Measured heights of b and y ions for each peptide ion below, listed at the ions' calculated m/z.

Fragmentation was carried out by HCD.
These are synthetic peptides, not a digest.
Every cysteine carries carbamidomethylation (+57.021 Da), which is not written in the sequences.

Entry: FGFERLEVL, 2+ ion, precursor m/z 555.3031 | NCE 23
```
132.102; 32 = y1
205.097; 17 = b2
231.170; 41 = y2
352.166; 4 = b3
360.213; 2 = y3
375.700; 1 = b6(2+)
440.222; 45 = b7(2+)
453.258; 9 = y7(2+)
473.297; 1 = y4
481.208; 2 = b4
489.756; 85 = b8(2+)
629.398; 8 = y5
637.309; 6 = b5
750.393; 9 = b6
758.441; 17 = y6
879.436; 100 = b7
905.509; 24 = y7
962.531; 31 = y8
978.504; 58 = b8
```

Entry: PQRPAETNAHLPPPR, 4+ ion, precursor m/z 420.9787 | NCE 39
```
175.119; 55 = y1
185.116; 5 = y3(2+)
226.119; 14 = b2
233.642; 12 = y4(2+)
272.172; 25 = y2
275.658; 2 = b5(2+)
340.180; 8 = b6(2+)
369.224; 47 = y3
382.220; 10 = b3
390.704; 11 = b7(2+)
447.725; 25 = b8(2+)
466.277; 100 = y4
483.244; 8 = b9(2+)
579.361; 8 = y5
650.344; 2 = y12(2+)
679.352; 9 = b6
780.400; 9 = b7
894.443; 17 = b8
965.480; 16 = b9
```

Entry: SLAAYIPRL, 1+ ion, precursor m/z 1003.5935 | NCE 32
```
272.160; 43 = b3
343.198; 100 = b4
385.256; 81 = y3
498.340; 16 = y4
506.261; 81 = b5
619.345; 27 = b6
872.499; 60 = b8
```

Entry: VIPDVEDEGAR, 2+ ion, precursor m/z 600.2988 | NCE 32
```
175.119; 2 = y1
213.160; 10 = b2
303.178; 5 = y3
432.220; 13 = y4
494.223; 100 = y9(2+)
547.247; 12 = y5
550.765; 1 = y10(2+)
676.290; 21 = y6
775.358; 32 = y7
890.385; 28 = y8
987.438; 56 = y9
```

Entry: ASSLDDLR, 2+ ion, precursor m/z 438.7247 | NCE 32
```
159.076; 23 = b2
175.119; 18 = y1
246.108; 2 = b3
288.203; 100 = y2
316.174; 2 = y5(2+)
403.230; 24 = y3
518.257; 72 = y4
631.341; 41 = y5
718.373; 75 = y6
805.405; 19 = y7
```

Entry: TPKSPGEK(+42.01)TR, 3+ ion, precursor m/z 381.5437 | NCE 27
```
175.119; 16 = y1
199.108; 11 = b2
223.640; 16 = y3(2+)
256.147; 5 = b5(2+)
276.167; 55 = y2
284.658; 12 = b6(2+)
288.161; 3 = y4(2+)
327.203; 7 = b3
349.179; 11 = b7(2+)
365.198; 29 = y6(2+)
408.714; 8 = y7(2+)
414.235; 31 = b4
446.272; 100 = y3
472.762; 37 = y8(2+)
521.288; 76 = y9(2+)
568.309; 19 = b6
575.315; 37 = y4
632.336; 37 = y5
697.352; 4 = b7
729.389; 53 = y6
816.421; 53 = y7
```

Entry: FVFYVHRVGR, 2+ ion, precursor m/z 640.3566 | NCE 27
```
175.119; 60 = y1
232.140; 13 = y2
247.144; 44 = b2
331.209; 22 = y3
394.213; 34 = b3
443.754; 21 = y7(2+)
517.288; 100 = y8(2+)
557.276; 27 = b4
566.822; 14 = y9(2+)
624.369; 43 = y5
656.344; 16 = b5
723.437; 18 = y6
793.403; 14 = b6
949.504; 21 = b7
1033.569; 24 = y8
1105.594; 35 = b9
```

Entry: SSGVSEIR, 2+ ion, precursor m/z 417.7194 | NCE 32
```
175.071; 17 = b2
175.119; 20 = y1
232.093; 9 = b3
288.203; 34 = y2
417.246; 14 = y3
504.278; 100 = y4
603.346; 19 = y5
660.367; 93 = y6
747.400; 13 = y7
```

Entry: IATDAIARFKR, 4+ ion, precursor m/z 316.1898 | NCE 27
```
175.119; 34 = y1
185.128; 15 = b2
225.645; 3 = y3(2+)
264.173; 2 = y6(3+)
286.176; 2 = b3
303.214; 4 = y2
303.695; 2 = y4(2+)
339.214; 100 = y5(2+)
359.877; 1 = y9(3+)
395.756; 46 = y6(2+)
401.203; 7 = b4
431.275; 40 = y7(2+)
450.282; 7 = y3
472.240; 2 = b5
480.269; 15 = b9(2+)
488.788; 68 = y8(2+)
539.312; 37 = y9(2+)
```

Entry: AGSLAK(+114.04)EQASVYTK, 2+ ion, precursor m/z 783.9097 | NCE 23
```
147.113; 18 = y1
216.098; 6 = b3
248.160; 31 = y2
329.182; 13 = b4
400.219; 23 = b5
411.224; 73 = y3
510.292; 18 = y4
584.304; 27 = y9(2+)
597.324; 43 = y5
619.822; 48 = y10(2+)
642.357; 64 = b6
660.333; 9 = b12(2+)
668.361; 29 = y6
676.364; 44 = y11(2+)
710.857; 13 = b13(2+)
719.880; 38 = y12(2+)
748.391; 16 = y13(2+)
771.400; 35 = b7
796.420; 44 = y7
899.458; 25 = b8
925.463; 100 = y8
970.495; 35 = b9
1057.527; 10 = b10
1156.596; 36 = b11
1167.600; 81 = y9
1238.638; 48 = y10
1319.659; 27 = b12
1420.707; 12 = b13
```

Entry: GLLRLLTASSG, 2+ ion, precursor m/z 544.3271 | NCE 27
```
163.071; 94 = y2
171.113; 6 = b2
250.103; 46 = y3
284.197; 2 = b3
321.140; 9 = y4
333.737; 2 = b6(2+)
384.261; 6 = b7(2+)
419.779; 13 = b8(2+)
422.188; 18 = y5
440.298; 12 = b4
463.295; 14 = b9(2+)
506.811; 3 = b10(2+)
553.382; 9 = b5
648.356; 1 = y7
666.466; 66 = b6
767.514; 46 = b7
804.457; 5 = y8
838.551; 100 = b8
917.541; 7 = y9
925.583; 84 = b9
```

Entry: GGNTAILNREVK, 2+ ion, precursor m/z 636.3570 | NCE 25
```
147.113; 36 = y1
246.181; 29 = y2
401.178; 18 = b5
513.770; 9 = b10(2+)
514.262; 20 = b6
563.304; 17 = b11(2+)
627.346; 100 = b7
645.368; 27 = y5
758.452; 46 = y6
871.536; 44 = y7
942.573; 25 = y8
1026.533; 42 = b10
1125.601; 31 = b11
```

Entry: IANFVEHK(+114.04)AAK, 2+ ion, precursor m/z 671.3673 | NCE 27
```
147.113; 30 = y1
185.128; 32 = b2
218.150; 13 = y2
289.187; 14 = y3
299.171; 37 = b3
446.240; 18 = b4
579.307; 96 = y9(2+)
614.825; 100 = y10(2+)
668.384; 35 = y5
797.426; 81 = y6
896.495; 79 = y7
1043.563; 37 = y8
1124.585; 19 = b9
1157.606; 32 = y9
1195.622; 31 = b10
```